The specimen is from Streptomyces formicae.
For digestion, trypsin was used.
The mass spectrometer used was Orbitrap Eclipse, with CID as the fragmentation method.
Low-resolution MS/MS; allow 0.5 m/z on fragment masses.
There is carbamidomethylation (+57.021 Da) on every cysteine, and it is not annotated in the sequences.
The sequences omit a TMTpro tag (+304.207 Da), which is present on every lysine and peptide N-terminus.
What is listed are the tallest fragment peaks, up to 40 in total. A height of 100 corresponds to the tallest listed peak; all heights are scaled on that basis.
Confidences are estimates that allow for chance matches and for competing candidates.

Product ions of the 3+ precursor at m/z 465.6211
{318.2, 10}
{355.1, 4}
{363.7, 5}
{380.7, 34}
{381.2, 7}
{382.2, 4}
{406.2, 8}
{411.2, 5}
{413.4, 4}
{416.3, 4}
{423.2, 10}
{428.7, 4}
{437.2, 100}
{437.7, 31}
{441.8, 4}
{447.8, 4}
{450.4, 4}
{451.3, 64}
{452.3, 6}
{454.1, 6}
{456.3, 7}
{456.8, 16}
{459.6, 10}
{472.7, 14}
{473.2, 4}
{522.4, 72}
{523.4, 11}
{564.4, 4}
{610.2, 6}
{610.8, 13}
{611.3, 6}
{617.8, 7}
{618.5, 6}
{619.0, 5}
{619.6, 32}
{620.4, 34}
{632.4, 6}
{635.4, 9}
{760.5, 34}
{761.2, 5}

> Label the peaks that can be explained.
* 318.2 = y3(2+)
* 380.7 = b4(2+)
* 406.2 = b1
* 437.2 = b5(2+)
* 451.3 = y1
* 452.3 = y1+i
* 459.6 = precursor-18(3+)
* 472.7 = b6(2+)
* 522.4 = y2
* 523.4 = y2+i
* 618.5 = y3-17
* 632.4 = b3
* 635.4 = y3
* 760.5 = b4

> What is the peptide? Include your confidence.
#1 TPEQIAK	confident

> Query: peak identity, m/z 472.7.
The annotation at m/z 472.7 is b6(2+), which stands for the first 6 residues (TPEQIA), charge 2+.

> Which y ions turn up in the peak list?
y1, y2 and y3.

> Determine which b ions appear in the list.
b1, b3, b4, b5 and b6.

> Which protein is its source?
Methionine aminopeptidase (map, A0ABY3WDY3), residues 6 to 12.